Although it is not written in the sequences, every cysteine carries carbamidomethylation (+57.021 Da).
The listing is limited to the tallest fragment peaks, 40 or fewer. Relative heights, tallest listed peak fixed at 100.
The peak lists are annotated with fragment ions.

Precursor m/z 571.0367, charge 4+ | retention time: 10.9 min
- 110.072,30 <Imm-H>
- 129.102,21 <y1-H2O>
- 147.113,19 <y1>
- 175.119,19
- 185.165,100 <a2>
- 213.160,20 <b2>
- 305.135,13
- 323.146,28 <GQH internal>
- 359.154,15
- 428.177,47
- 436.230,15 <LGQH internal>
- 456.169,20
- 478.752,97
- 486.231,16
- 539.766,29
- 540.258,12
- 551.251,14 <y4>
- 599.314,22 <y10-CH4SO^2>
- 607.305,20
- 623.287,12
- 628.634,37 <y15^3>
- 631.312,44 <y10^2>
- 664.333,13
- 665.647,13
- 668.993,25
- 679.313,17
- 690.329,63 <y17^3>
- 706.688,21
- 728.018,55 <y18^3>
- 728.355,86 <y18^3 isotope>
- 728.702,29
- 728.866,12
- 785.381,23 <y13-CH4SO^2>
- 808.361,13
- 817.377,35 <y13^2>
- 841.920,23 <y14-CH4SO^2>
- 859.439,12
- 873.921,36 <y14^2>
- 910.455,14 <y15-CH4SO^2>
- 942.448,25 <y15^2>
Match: VLGQHLDQEPAKREEQM(+15.99)EK
Confidence: probable
Mods: oxidation on M17; Precursor mass error: +0.4 ppm; Bond coverage: 8 of 18; Protein: Involucrin (IVL, A0ABI0P6Q9)

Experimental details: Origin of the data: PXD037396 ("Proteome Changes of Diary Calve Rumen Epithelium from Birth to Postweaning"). Organism of origin: Bos taurus. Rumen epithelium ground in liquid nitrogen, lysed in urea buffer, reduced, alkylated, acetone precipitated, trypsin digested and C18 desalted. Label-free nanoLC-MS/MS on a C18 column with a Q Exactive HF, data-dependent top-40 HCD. Experimental condition: strain: Holstein; material: rumen epithelium. enzyme=trypsin. Fragment spectra were generated by HCD and measured on Q Exactive HF.